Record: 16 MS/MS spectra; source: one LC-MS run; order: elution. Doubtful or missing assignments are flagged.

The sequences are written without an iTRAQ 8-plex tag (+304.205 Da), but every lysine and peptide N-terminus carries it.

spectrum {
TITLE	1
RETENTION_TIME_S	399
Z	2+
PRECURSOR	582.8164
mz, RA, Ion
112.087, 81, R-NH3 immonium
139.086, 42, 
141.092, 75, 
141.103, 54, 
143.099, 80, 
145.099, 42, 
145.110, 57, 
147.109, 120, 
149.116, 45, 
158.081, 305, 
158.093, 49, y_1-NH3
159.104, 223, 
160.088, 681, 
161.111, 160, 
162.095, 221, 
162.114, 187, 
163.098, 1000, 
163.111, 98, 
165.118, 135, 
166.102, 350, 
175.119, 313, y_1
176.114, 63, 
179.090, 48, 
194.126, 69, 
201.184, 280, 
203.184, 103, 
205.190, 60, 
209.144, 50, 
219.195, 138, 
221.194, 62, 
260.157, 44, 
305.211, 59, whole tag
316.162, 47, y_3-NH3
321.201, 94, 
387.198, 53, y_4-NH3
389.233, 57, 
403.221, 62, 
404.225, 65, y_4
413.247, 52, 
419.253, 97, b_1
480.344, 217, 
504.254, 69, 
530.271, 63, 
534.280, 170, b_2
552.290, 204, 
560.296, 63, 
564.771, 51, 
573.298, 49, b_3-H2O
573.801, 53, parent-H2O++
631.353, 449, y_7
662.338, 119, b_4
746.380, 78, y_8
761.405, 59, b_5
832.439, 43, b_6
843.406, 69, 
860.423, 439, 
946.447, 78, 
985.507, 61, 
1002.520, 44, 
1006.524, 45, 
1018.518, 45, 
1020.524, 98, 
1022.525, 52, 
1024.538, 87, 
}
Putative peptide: NDGAVAGTR (confidence 99%)
Share of listed intensity explained: 21%
Precursor neutral mass: 1163.618 Da

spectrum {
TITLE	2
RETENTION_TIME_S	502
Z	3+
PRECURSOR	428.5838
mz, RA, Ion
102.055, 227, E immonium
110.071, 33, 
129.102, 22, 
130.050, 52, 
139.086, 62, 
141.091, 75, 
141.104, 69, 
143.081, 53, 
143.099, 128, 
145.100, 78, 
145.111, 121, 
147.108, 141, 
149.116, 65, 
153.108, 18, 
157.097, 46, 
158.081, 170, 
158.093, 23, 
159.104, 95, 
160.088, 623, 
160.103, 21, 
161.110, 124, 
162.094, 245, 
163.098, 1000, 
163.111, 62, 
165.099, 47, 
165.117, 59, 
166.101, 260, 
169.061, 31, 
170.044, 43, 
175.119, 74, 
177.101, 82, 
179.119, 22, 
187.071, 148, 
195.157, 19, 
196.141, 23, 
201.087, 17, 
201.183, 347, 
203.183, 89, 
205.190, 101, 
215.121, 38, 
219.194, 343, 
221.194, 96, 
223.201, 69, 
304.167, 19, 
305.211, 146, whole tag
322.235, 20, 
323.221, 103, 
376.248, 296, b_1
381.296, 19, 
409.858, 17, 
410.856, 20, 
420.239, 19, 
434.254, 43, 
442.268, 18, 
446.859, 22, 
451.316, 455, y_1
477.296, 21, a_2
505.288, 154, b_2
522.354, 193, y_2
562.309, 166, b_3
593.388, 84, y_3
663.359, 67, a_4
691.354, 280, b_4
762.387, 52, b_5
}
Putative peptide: AEGEAAK (confidence 99%)
Share of listed intensity explained: 28%
Protein match: MARCKS-like 1a (A0A3Q1HLK1)
Precursor neutral mass: 1282.730 Da

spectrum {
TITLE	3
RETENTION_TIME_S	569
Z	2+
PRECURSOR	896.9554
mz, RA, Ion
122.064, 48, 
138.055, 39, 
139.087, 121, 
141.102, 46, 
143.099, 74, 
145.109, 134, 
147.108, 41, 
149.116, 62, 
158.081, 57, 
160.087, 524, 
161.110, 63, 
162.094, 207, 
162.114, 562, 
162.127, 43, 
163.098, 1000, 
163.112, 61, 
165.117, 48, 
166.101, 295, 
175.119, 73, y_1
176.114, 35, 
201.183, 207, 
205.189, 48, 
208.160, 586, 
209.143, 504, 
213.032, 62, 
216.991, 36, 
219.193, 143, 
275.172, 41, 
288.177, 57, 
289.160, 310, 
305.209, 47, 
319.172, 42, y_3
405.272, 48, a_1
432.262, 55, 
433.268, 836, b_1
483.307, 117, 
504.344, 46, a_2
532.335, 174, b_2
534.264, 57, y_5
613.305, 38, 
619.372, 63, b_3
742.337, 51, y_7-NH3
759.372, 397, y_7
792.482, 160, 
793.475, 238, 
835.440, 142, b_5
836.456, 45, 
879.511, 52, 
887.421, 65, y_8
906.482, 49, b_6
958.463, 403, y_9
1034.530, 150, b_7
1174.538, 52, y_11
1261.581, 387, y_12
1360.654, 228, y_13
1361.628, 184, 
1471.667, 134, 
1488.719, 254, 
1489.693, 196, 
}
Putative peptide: QVSTDAQPQSQGSR (confidence 99%)
Share of listed intensity explained: 32%
Protein match: KN motif and ankyrin repeat domains 4 (A0A3Q1EZI1)
Precursor neutral mass: 1791.896 Da

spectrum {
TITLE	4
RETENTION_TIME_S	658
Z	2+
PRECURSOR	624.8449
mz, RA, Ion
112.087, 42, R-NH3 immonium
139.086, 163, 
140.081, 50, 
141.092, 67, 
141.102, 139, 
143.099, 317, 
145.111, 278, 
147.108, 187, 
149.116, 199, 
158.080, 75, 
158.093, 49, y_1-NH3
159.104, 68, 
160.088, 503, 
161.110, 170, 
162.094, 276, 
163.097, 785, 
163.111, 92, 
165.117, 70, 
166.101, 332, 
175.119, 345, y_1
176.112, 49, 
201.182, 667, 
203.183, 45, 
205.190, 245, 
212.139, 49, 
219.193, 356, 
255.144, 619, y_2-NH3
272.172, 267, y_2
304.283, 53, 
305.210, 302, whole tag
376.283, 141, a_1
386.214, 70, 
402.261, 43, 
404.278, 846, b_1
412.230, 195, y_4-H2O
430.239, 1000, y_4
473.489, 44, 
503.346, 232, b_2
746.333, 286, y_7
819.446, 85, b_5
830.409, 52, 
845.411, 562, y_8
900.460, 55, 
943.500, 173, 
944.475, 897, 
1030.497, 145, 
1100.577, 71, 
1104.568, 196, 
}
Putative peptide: VVSNDGTPR (confidence 99%)
Share of listed intensity explained: 42%
Protein match: Uncharacterized protein (A0A3Q1FV78)
Precursor neutral mass: 1247.675 Da

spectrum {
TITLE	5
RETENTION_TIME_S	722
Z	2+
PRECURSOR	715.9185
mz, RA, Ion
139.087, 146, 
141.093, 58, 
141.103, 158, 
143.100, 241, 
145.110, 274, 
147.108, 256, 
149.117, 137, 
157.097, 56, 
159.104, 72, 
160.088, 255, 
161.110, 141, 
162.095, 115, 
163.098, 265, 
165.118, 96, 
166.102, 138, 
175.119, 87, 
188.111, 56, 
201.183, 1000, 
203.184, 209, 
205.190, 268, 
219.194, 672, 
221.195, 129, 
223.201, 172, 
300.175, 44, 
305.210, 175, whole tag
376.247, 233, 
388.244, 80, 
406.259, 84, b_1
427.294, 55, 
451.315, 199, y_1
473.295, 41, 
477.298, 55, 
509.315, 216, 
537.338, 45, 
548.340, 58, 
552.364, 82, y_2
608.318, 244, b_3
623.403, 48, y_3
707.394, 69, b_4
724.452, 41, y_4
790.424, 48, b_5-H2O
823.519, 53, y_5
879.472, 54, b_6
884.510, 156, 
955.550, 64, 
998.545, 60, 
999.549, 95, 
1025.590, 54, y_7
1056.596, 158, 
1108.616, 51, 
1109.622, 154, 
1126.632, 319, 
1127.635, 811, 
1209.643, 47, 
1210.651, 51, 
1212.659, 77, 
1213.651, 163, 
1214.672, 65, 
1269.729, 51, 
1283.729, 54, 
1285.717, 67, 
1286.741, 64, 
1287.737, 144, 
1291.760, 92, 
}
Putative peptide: TSDVTATK (confidence 90%)
Share of listed intensity explained: 12%
Precursor neutral mass: 1429.822 Da

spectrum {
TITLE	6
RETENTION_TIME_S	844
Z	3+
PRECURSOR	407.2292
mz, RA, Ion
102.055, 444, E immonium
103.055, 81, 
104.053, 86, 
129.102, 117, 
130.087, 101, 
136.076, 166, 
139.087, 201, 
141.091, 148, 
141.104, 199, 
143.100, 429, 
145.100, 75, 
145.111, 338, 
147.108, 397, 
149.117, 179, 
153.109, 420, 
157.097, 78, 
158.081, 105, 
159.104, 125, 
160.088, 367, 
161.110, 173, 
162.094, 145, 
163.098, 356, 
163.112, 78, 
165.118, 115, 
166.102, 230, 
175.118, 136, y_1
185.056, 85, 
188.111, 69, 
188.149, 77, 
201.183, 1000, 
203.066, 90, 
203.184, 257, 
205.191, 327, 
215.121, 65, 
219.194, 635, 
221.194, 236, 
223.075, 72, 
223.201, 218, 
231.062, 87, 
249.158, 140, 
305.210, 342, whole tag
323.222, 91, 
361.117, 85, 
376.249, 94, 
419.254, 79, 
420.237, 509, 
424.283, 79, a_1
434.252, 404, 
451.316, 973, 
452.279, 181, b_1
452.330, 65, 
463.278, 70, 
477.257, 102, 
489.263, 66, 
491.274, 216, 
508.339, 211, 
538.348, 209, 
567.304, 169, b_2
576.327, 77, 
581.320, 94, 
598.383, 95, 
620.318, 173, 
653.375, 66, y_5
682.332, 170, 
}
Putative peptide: FDHIEVR (confidence 40%)
Precursor neutral mass: 1218.666 Da

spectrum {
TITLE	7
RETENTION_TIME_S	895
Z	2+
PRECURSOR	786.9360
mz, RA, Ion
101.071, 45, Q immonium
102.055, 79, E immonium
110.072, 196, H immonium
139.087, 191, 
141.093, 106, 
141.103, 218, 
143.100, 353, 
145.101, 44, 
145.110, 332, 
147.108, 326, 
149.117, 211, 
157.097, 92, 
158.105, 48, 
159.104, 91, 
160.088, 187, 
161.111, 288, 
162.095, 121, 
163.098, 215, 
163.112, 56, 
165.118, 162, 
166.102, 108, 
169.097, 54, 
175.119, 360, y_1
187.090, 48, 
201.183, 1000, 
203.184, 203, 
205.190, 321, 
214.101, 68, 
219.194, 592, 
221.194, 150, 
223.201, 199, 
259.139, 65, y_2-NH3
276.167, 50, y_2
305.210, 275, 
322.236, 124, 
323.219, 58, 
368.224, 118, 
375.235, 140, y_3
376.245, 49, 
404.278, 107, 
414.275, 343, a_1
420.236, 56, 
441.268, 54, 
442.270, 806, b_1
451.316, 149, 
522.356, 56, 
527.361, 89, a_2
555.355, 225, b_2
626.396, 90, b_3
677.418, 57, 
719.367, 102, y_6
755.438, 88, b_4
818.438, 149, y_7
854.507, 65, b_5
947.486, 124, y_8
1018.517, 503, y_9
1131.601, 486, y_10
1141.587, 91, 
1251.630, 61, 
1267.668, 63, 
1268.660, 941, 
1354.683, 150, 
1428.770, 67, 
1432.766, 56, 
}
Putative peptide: HIAEVSQEVTR (confidence 99%)
Share of listed intensity explained: 33%
Precursor neutral mass: 1571.857 Da

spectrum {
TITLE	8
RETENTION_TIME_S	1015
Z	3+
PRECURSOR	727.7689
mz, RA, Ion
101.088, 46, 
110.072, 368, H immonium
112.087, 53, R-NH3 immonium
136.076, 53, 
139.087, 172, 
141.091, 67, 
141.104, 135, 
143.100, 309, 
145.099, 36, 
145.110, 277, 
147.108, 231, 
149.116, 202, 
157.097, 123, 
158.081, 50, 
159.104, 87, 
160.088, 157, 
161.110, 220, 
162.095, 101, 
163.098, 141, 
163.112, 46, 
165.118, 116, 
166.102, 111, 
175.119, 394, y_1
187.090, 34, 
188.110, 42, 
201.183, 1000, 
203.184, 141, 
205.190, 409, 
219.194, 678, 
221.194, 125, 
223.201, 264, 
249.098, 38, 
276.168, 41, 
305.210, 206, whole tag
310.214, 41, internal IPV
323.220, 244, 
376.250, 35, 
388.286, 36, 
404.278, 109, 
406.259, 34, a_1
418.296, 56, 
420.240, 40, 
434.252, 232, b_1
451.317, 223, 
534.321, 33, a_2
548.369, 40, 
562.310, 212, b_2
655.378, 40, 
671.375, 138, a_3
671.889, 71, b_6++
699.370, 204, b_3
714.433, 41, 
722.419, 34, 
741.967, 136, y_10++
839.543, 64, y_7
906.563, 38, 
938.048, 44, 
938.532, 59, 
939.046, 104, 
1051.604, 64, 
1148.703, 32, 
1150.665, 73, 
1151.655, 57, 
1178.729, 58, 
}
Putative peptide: EQHPNKIPVIIER (confidence 90%)
Share of listed intensity explained: 24%
Precursor neutral mass: 2180.285 Da

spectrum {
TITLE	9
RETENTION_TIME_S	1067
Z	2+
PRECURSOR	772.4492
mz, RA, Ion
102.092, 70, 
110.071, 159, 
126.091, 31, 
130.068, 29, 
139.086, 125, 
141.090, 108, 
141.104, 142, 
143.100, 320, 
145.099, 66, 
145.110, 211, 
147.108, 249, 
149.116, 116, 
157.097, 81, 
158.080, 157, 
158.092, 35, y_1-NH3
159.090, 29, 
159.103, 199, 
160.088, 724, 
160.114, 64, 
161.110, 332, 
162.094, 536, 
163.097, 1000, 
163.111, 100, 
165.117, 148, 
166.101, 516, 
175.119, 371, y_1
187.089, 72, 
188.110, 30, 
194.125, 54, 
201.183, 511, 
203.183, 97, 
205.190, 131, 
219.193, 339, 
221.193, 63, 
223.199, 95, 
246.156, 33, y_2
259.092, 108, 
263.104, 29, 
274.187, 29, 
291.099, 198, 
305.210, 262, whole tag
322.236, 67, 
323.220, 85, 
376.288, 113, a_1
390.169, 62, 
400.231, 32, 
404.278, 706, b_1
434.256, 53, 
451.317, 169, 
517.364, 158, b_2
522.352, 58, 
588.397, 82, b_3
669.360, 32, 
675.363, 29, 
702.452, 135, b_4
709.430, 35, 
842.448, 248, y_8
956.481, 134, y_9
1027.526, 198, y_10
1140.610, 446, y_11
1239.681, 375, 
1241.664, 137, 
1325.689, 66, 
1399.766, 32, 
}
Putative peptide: VLANPGNTQVAR (confidence 99%)
Share of listed intensity explained: 26%
Protein match: Karyopherin (importin) beta 1 (A0A3Q1FJK3)
Precursor neutral mass: 1542.884 Da

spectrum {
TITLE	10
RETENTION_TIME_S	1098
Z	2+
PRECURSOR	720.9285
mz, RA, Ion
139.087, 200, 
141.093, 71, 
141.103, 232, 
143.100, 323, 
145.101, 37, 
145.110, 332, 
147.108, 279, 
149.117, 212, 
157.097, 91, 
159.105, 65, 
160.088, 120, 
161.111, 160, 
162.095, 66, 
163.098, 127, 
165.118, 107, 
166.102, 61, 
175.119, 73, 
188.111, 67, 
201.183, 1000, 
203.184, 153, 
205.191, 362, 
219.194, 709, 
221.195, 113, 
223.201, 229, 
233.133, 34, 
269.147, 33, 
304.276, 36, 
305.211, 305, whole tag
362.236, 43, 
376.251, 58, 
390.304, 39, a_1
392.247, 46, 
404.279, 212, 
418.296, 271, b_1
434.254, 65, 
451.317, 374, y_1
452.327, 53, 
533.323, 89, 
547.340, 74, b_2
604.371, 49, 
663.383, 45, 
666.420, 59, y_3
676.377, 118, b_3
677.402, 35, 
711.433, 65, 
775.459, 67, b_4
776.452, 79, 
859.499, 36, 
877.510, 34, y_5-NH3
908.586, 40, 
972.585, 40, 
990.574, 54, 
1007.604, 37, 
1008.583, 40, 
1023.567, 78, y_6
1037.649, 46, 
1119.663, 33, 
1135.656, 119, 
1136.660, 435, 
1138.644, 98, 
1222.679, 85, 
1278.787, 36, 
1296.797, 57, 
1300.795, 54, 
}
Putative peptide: LEEVSQK (confidence 90%)
Share of listed intensity explained: 16%
Precursor neutral mass: 1439.842 Da

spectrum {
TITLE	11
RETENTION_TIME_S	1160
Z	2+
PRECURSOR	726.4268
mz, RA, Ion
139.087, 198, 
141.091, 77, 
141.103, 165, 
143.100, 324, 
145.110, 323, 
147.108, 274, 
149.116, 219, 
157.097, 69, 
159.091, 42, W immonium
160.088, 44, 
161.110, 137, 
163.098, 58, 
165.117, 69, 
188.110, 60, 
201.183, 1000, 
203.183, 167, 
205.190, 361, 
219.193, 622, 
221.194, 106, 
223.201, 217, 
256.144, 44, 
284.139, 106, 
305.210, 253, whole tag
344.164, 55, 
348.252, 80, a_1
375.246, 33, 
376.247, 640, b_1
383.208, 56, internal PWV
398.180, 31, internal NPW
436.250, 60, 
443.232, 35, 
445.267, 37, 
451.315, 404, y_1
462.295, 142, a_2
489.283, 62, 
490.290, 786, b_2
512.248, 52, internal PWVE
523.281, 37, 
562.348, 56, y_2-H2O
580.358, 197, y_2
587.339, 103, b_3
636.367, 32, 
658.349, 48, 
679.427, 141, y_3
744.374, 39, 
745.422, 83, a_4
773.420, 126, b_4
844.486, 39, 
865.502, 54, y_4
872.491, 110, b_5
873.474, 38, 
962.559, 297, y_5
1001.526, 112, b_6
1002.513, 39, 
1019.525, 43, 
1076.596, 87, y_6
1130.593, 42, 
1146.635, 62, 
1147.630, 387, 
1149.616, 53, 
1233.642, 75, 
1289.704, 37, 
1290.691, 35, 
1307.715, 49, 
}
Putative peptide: ANPWVEK (confidence 99%)
Share of listed intensity explained: 39%
Protein match: Guanine nucleotide binding protein (G protein), gamma 13a (A0A3Q1ECE1)
Precursor neutral mass: 1450.839 Da

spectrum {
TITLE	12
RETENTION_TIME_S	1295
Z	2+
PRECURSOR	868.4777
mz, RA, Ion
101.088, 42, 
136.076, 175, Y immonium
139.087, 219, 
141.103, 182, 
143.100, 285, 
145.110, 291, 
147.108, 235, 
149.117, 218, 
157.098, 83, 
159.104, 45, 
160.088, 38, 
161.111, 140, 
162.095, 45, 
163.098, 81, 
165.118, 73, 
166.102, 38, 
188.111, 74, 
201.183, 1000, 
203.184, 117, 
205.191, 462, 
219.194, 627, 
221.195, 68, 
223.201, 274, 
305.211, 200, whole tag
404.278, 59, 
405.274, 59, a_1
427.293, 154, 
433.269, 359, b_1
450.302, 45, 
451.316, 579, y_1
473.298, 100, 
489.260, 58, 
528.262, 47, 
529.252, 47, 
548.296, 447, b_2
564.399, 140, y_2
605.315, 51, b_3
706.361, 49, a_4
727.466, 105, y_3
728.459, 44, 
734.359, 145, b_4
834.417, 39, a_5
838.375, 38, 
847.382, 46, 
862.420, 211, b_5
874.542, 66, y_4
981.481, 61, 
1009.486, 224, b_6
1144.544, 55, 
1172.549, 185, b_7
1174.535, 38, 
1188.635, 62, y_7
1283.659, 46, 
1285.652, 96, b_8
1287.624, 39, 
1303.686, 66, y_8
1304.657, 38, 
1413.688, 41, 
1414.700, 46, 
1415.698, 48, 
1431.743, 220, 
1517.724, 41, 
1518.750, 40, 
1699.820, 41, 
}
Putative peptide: QDGEQFYIK (confidence 99%)
Share of listed intensity explained: 35%
Precursor neutral mass: 1734.941 Da

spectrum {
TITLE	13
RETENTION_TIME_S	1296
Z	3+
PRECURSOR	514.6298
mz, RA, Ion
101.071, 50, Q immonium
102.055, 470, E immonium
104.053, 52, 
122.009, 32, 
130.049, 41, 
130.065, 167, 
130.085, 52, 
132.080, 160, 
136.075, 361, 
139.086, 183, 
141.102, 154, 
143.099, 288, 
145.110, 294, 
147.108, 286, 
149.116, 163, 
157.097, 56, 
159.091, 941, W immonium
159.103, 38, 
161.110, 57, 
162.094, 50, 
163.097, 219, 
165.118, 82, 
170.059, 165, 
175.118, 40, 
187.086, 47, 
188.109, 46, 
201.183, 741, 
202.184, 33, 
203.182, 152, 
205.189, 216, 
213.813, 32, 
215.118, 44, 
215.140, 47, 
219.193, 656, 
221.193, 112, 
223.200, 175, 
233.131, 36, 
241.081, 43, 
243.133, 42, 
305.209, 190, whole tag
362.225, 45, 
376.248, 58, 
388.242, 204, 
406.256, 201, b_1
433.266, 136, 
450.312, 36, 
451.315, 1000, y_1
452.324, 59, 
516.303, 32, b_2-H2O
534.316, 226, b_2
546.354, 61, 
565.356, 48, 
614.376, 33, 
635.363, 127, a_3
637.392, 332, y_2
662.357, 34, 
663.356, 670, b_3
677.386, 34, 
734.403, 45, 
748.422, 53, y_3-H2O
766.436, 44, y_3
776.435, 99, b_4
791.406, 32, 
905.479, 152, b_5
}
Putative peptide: TQELEWK (confidence 99%)
Share of listed intensity explained: 43%
Precursor neutral mass: 1540.868 Da

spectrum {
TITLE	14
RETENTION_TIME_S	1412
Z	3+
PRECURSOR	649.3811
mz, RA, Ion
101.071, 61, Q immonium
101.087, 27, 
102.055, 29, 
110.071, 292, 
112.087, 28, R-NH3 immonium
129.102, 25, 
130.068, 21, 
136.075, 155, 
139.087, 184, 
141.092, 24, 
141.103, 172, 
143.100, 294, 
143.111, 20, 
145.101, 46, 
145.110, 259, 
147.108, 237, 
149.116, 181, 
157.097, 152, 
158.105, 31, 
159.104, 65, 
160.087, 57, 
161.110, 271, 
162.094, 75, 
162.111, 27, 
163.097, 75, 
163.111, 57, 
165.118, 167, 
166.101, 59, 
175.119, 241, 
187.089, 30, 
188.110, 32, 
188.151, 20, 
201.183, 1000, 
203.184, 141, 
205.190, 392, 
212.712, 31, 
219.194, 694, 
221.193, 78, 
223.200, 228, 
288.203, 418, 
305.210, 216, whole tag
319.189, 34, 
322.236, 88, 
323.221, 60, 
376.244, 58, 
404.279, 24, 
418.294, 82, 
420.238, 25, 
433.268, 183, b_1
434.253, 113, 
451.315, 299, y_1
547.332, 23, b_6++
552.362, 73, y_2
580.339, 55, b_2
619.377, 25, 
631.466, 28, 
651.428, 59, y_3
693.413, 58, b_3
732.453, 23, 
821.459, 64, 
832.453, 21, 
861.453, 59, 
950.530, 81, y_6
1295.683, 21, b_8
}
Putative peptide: QFLFRPSDVTK (confidence 90%)
Share of listed intensity explained: 14%
Precursor neutral mass: 1945.121 Da

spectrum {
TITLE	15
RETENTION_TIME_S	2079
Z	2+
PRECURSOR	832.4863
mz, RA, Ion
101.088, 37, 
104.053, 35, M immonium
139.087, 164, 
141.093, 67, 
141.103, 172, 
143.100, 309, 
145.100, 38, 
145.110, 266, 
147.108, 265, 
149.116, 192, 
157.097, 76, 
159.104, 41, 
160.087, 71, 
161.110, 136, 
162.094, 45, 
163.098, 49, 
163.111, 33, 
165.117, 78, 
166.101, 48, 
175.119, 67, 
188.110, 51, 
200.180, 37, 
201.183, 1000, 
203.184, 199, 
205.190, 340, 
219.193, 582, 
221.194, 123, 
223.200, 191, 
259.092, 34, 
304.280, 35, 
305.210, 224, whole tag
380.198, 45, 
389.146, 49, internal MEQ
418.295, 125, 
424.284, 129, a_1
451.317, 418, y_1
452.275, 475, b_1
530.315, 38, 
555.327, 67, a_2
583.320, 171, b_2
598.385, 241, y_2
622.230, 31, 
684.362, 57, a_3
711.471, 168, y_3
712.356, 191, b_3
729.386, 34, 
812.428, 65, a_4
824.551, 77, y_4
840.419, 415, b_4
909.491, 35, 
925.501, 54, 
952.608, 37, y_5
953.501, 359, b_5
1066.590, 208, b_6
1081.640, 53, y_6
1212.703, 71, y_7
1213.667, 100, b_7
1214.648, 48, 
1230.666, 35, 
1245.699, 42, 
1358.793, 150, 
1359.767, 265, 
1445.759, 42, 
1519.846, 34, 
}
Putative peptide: FMEQIIFK (confidence 99%)
Share of listed intensity explained: 39%
Precursor neutral mass: 1662.958 Da

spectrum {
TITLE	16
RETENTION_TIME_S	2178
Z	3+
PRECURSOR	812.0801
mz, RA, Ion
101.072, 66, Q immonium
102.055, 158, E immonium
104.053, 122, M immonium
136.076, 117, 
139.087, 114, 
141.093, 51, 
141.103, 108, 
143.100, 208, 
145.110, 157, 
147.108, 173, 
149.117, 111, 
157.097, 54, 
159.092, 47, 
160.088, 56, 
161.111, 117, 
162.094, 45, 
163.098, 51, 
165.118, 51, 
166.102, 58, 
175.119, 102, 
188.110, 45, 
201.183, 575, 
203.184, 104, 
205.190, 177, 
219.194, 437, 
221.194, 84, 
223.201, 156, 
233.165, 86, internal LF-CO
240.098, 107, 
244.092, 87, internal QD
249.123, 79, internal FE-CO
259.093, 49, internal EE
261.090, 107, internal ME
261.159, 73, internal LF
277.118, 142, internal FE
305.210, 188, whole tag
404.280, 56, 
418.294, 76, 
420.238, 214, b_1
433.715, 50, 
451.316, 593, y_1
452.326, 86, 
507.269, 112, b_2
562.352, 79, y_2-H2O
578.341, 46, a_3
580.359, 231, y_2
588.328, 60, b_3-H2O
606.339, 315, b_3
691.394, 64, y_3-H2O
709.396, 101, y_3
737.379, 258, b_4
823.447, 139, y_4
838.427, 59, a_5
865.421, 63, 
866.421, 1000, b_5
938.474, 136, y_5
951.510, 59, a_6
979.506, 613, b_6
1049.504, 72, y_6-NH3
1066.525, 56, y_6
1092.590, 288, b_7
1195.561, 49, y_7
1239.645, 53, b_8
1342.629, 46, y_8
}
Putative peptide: DSVMEILFEQDNEEK (confidence 99%)
Share of listed intensity explained: 61%
Precursor neutral mass: 2433.218 Da

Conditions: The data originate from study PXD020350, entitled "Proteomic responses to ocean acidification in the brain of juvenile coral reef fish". Source organism: Acanthochromis polyacanthus. Whole brain proteins from AllPrep flow-through, acetone precipitated, urea lysis, trypsin digestion, Sep-Pak desalting, iTRAQ 8-plex labelling of pooled samples, SCX fractionation into 15 fractions, nanoLC-MS/MS on Q Exactive HF, positive mode, top-10 HCD, three technical replicates. The proteins had been digested by trypsin. Instrument | Q Exactive HF.